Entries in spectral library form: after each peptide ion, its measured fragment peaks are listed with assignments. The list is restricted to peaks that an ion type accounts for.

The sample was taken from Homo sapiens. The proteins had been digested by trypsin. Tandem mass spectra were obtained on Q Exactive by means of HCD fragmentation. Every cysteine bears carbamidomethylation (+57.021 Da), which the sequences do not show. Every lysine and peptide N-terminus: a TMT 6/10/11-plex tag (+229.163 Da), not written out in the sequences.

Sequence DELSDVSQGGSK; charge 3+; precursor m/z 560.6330
975.483  3 b7; 957.472  7 b7-H2O; 888.452  8 b6; 860.459  2 a6; 792.441  5 y6; 789.383  100 b5; 771.373  4 b5-H2O; 705.411  4 y5
688.382  11 y5-NH3; 674.356  10 b4; 656.346  5 b4-H2O; 646.360  1 a4; 587.323  14 b3; 577.351  50 y4; 520.329  22 y3; 474.240  28 b2
463.308  10 y2; 446.245  3 a2; 376.275  17 y1; 345.197  8 b1; 344.203  7 y5-H2O^2; 232.157  1 y2^2; 230.170  14 intact tag; 216.098  5 int. SQ
203.067  2 int. SD; 198.088  1 int. SQ-H2O; 187.108  2 int. VS
Probability correct: 99%

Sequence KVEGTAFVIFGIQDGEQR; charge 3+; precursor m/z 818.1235
1408.726  4 y12; 1403.863  3 b9; 1290.787  7 b8; 1261.652  9 y11; 1191.714  13 b7; 1163.717  5 a7; 1162.586  22 y10; 1049.502  33 y9
1044.649  13 b6; 902.433  31 y8; 845.407  6 y7; 815.541  4 b3; 732.325  10 y6; 715.302  3 y6-NH3; 702.436  12 b9^2; 645.895  55 b8^2
604.267  8 y5; 596.361  100 b7^2; 587.428  4 b1; 587.355  4 b7-H2O^2; 522.826  71 b6^2; 513.821  5 b6-H2O^2; 489.242  42 y4; 487.307  32 b5^2
436.784  4 b4^2; 408.273  9 b3^2; 318.181  5 int. AFV; 303.178  18 y2; 286.151  5 y2-NH3; 230.170  24 intact tag; 175.119  11 y1; 120.081  17 imm F
Probability correct: 99%